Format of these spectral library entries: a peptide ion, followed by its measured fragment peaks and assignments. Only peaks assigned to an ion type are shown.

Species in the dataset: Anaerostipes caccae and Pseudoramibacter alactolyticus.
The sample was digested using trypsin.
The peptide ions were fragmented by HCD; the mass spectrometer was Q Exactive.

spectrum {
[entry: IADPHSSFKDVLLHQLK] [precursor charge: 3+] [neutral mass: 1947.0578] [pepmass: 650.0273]
{147.113, 24} = y1, {157.133, 67} = a2
{185.128, 44} = b2, {235.119, 55} = int PH
{260.197, 13} = y2, {266.124, 18} = int HQ
{300.155, 25} = b3, {371.230, 15} = y3-NH3
{379.208, 19} = int LHQ, {388.256, 23} = y3
{525.315, 53} = y4, {638.403, 42} = y5
{684.349, 15} = int PHSSFK, {707.909, 17} = y12++
{751.484, 36} = y6, {776.438, 28} = y13++
{815.954, 15} = y14-H2O++, {824.960, 89} = y14++
{825.460, 100} = y14++ iso1, {850.548, 20} = y7
{882.474, 13} = y15++, {917.988, 20} = y16++
{918.496, 25} = y16++ iso1, {965.579, 37} = y8
{1414.802, 19} = y12
}
Posterior probability: 0.99

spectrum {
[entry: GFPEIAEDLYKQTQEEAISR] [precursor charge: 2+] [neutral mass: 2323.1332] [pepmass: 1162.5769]
{175.119, 11} = y1, {199.107, 19} = int PE-CO
{227.102, 61} = int PE, {262.151, 17} = y2
{340.189, 31} = int PEI, {431.192, 15} = b4
{446.272, 22} = y4, {516.284, 12} = a5
{544.283, 12} = b5, {575.312, 15} = y5
{615.315, 15} = b6, {655.295, 21} = int PEIAED
{704.363, 13} = y6, {832.417, 22} = y7
{933.461, 43} = y8, {947.471, 20} = y16++
{972.476, 15} = b9, {1060.528, 100} = y18++
{1061.517, 78} = y9, {1189.611, 87} = y10
{1352.687, 70} = y11, {1465.745, 45} = y12
{1580.776, 56} = y13, {1709.829, 48} = y14
{1780.877, 89} = y15, {1893.954, 15} = y16
}
Posterior probability: 0.99

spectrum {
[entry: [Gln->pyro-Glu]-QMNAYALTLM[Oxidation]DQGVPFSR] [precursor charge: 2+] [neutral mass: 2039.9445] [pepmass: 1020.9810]
{175.119, 8} = y1, {245.126, 4} = y2-NH3
{262.151, 4} = y2, {357.122, 46} = b3
{400.166, 10} = a4, {428.160, 58} = b4
{489.245, 6} = y4-NH3, {506.272, 100} = y4
{563.229, 7} = a5, {591.225, 38} = b5
{662.264, 20} = b6, {662.361, 9} = y6
{790.423, 13} = y7, {858.378, 9} = b8-H2O
{876.390, 5} = b8, {905.456, 7} = y8
{971.457, 5} = b9-H2O, {988.481, 9} = y9-CH4SO
{1052.487, 12} = y9, {1165.564, 12} = y10
{1266.612, 20} = y11, {1315.701, 11} = y12-CH4SO
{1379.698, 11} = y12, {1450.733, 15} = y13
}
Posterior probability: 0.99

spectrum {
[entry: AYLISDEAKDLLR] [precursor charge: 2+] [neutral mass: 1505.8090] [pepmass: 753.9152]
{136.076, 48} = imm(Y), {173.128, 7} = int IS-CO
{175.119, 15} = y1, {201.123, 7} = int IS
{207.113, 49} = a2, {235.108, 93} = b2
{249.160, 5} = int YL-CO, {277.155, 6} = int YL
{348.192, 43} = b3, {401.288, 16} = y3
{516.312, 7} = y4, {523.778, 18} = y9++
{580.320, 21} = y10++, {636.863, 17} = y11++
{644.405, 7} = y5, {715.448, 14} = y6
{844.489, 16} = y7, {959.513, 21} = y8
{1028.539, 4} = y9-H2O, {1046.549, 100} = y9
{1159.633, 44} = y10, {1272.713, 17} = y11
}
Posterior probability: 0.99